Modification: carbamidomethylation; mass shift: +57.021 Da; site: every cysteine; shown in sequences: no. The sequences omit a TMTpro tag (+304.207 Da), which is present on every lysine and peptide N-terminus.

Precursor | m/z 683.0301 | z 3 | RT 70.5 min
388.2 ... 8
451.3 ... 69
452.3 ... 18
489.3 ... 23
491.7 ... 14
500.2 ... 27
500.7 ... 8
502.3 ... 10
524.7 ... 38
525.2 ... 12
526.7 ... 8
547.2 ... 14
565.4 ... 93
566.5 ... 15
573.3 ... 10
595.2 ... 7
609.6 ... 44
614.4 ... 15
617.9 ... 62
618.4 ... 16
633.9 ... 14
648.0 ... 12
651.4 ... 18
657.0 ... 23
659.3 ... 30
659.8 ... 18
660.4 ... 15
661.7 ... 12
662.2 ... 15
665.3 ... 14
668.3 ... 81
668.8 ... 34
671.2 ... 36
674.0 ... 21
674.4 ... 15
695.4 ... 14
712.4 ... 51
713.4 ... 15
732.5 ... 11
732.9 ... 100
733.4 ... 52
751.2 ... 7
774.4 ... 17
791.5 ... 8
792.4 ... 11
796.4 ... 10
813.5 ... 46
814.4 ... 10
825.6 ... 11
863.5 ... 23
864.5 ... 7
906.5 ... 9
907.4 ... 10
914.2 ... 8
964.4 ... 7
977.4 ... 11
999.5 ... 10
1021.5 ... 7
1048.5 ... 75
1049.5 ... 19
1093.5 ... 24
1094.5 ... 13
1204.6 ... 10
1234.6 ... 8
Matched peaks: 451.3 y1, 452.3 y1 13C, 489.3 b7++, 500.7 y5++, 524.7 b8++, 526.7 y6-H2O++, 565.4 y2, 566.5 y2 13C, 617.9 b9++, 659.3 b10-H2O++ or b4-NH3, 668.3 b10++, 695.4 y3-NH3, 712.4 y3, 713.4 y3 13C, 732.9 b11-H2O++, 774.4 b5-NH3, 791.5 b5, 813.5 y4, 814.4 y4 13C, 906.5 b6, 977.4 b7, 999.5 y5, 1048.5 b8, 1049.5 b8 13C, 1234.6 b9
Likeliest peptide: QATADDAAWTFNK (0.99)
PTMs: only the fixed ones; Chemical formula: C79[13C]14H141N19[15N]4O28; Error: +0.8 ppm; Share of listed intensity explained: 57%; Backbone bonds with an ion: 8 of 12; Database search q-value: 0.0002; From protein: Oligopeptide ABC transporter, periplasmic oligopeptide-binding protein OppA (KY5_5861c, A0A291QGP2); Residues: 138-150; Protein's organism: Streptomyces formicae; Order not shown by the fragments: Q1-D5

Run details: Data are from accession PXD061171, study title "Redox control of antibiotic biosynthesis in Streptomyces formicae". The sample was prepared from Streptomyces formicae. Conditions of this sample: material: whole-cell biomass; medium: SFM agar; time: 5 days growth. The sample was digested using trypsin. For these measurements the instrument was Orbitrap Eclipse and fragmentation was done by CID. Fragment tolerance: 0.5 m/z.